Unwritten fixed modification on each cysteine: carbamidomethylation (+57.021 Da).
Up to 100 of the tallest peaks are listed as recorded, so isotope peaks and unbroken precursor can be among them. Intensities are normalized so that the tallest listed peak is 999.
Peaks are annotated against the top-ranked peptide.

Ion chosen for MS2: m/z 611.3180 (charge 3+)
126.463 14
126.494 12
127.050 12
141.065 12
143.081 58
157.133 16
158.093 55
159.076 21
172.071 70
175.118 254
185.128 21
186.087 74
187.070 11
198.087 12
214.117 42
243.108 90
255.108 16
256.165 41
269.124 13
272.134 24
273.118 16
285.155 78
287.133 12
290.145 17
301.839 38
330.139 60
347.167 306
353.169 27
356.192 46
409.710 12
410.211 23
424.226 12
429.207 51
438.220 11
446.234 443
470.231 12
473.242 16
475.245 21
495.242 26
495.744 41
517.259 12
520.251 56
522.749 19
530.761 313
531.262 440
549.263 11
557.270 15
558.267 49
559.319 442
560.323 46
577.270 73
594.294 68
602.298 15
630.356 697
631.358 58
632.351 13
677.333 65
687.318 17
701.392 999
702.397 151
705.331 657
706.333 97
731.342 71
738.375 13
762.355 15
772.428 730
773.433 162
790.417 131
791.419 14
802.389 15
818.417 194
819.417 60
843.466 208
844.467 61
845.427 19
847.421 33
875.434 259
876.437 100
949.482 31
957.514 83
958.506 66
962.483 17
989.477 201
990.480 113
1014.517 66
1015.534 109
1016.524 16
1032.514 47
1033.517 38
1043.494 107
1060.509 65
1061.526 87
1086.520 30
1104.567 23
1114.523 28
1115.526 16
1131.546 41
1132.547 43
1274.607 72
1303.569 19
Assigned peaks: 701.392 (y7), 772.428 (y8), 630.356 (y6), 705.331 (b6), 446.234 (y4), 559.319 (y5), 530.761 (b10^2), 347.167 (y3), 875.434 (b8), 175.118 (y1), 843.466 (y9), 989.477 (b9), 818.417 (b7), 773.433 (y8 isotope), 702.397 (y7 isotope), 790.417 (a7), 990.480 (b9 isotope), 1043.494 (b10-NH3), 876.437 (b8 isotope), 706.333 (b6 isotope), 243.108 (internal GNA), 957.514 (y10), 285.155 (internal LGN), 186.087 (internal GQ), 577.270 (b5), 172.071 (internal GN), 1060.509 (b10), 677.333 (a6), 844.467 (y9 isotope), 819.417 (b7 isotope), 330.139 (y3-NH3), 143.081 (internal AA), 631.358 (y6 isotope), 520.251 (b4), 158.093 (y1-NH3), 429.207 (y4-NH3), 1032.514 (a10), 356.192 (internal GQLG), 560.323 (y5 isotope), 1132.547 (b11 isotope), 214.117 (internal AAA), 256.165 (internal AAL), 1131.546 (b11), 1033.517 (a10 isotope), 1114.523 (b11-NH3), 353.169 (b6^2), 495.242 (b9^2), 272.134 (b2), 185.128 (internal AL), 159.076 (internal TG), 687.318 (b6-H2O), 290.145 (y2), 273.118 (y2-NH3), 255.108 (b2-NH3), 1115.526 (b11-NH3 isotope), 157.133 (internal AL-CO), 557.270 (b11-H2O^2), 791.419 (a7 isotope), 269.124 (internal TGQ-H2O), 409.710 (b7^2), 287.133 (internal TGQ), 141.065 (internal TG-H2O), 438.220 (b8^2)
Best candidate: DRFTGQLGNAAAALVGDR [confident]
Mods: none
Formula: C77H126N26O26
Precursor error: -0.8 ppm
Backbone bonds with an ion: 15 of 17
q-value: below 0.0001
Protein match: CsbD-like domain-containing protein (SMACR_07519, A0A8S8ZYG0)
Species: Sordaria macrospora
Measured neutral mass: 1830.932 Da

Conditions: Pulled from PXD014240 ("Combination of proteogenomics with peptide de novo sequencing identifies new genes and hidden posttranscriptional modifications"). The analysed material came from Sordaria macrospora. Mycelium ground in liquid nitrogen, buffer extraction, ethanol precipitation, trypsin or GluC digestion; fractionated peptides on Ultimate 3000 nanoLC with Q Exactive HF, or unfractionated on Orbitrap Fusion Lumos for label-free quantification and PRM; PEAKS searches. Sample details: strain: R19027 (wild type); genotype: wild type; genome: PRJNA391581; material: mycelium; time: 7 days; medium: BMM liquid medium; method: trypsin digestion, pH 8. Protease: trypsin.